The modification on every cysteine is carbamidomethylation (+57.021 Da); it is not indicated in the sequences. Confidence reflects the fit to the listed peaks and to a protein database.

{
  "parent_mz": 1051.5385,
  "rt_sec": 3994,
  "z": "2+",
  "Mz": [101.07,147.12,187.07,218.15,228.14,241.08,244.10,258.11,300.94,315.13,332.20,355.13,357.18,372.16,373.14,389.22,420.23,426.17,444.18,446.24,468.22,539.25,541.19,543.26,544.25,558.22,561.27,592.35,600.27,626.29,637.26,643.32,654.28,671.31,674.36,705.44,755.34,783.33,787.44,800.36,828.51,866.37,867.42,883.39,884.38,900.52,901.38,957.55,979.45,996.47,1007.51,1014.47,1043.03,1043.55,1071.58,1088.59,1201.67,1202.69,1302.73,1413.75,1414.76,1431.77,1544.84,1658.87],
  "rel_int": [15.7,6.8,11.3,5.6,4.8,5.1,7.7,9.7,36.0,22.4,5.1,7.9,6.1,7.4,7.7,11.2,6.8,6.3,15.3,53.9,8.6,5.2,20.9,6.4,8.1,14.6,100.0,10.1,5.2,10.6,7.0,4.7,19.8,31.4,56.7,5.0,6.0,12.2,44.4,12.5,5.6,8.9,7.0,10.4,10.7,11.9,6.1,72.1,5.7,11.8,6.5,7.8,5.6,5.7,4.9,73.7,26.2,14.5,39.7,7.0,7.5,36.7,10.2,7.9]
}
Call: ADQENLETIMGLIIN[+0.9840]GGNAK
Certainty: 0.99
Formula: C88H148N24O33S
Backbone bonds with an ion: 18 of 19
Stretches of unproven order: A1-D2
Annotation:
mz,ion
101.07,Imm-Q
147.12,y_1
187.07,b_2
218.15,y_2
228.14,internal NL
244.10,internal DQ
258.11,internal QE
315.13,b_3
332.20,y_3
355.13,internal DQE-H2O
357.18,internal ENL
372.16,internal QEN
373.14,internal DQE
389.22,y_4
426.17,b_4-H2O
444.18,b_4
446.24,y_5
541.19,b_5-NH3
544.25,y_6-NH3
558.22,b_5
561.27,y_6
643.32,a_6
654.28,b_6-NH3
671.31,b_6
674.36,y_7
783.33,b_7-NH3
787.44,y_8
800.36,b_7
883.39,b_8-H2O
884.38,b_8-NH3
900.52,y_9
901.38,b_8
957.55,y_10
996.47,b_9-H2O
1007.51,y_19-NH3²⁺
1014.47,b_9
1043.03,precursor-NH3²⁺
1071.58,y_11-NH3
1088.59,y_11
1201.67,y_12
1302.73,y_13
1413.75,y_14-H2O
1414.76,y_14-NH3
1431.77,y_14
1544.84,y_15
1658.87,y_16

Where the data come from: Experimental condition: material: bacterial cells; medium: meat simulation medium; time: exponential growth phase. Protease for the digest: trypsin. Fragmentation: HCD; instrument: Q Exactive HF-X.